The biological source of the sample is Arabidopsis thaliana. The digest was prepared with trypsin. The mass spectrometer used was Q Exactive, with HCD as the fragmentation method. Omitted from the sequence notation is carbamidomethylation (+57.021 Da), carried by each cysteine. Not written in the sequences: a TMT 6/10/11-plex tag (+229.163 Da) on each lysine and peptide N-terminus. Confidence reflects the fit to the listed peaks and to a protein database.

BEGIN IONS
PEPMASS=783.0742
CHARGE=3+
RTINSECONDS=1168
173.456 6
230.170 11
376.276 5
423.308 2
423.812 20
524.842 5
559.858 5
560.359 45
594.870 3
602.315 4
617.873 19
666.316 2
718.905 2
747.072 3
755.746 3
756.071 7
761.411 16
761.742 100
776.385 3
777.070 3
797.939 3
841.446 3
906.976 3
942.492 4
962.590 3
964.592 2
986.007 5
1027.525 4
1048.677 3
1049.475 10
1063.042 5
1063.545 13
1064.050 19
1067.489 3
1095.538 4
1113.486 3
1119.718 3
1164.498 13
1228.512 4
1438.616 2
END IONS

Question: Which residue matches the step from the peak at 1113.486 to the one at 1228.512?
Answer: Taking the difference yields 115.026, in agreement with asparagine (N) with deamidation, residue mass 115.027.

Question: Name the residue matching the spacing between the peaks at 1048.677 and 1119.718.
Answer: Observed 71.041, residue mass 71.037, matched to alanine (A).

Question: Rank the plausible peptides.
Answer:
#1 M[Oxidation]SAMSSASDN[Deamidated]ASDLKK | 98%

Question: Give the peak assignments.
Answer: 230.17 cleaved tag; 376.28 y1; 423.81 y3 2+; 524.84 y5 2+; 560.36 y6 2+; 602.32 b4-CH4SO; 617.87 y7 2+; 666.32 b4; 718.91 y9 2+; 761.74 parent-CH4SO 3+; 776.39 b6-CH4SO; 777.07 parent-H2O 3+; 797.94 y11 2+; 841.45 y12 2+; 906.98 y13 2+; 942.49 y14 2+; 986.01 y15 2+; 1048.68 y5; 1049.48 b9-CH4SO; 1113.49 b9; 1119.72 y6; 1164.50 b10-CH4SO; 1228.51 b10

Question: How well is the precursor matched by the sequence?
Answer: m/z calculated: 783.0745. Resulting error: -0.3 ppm.

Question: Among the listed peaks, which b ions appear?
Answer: b4, b9 and b10.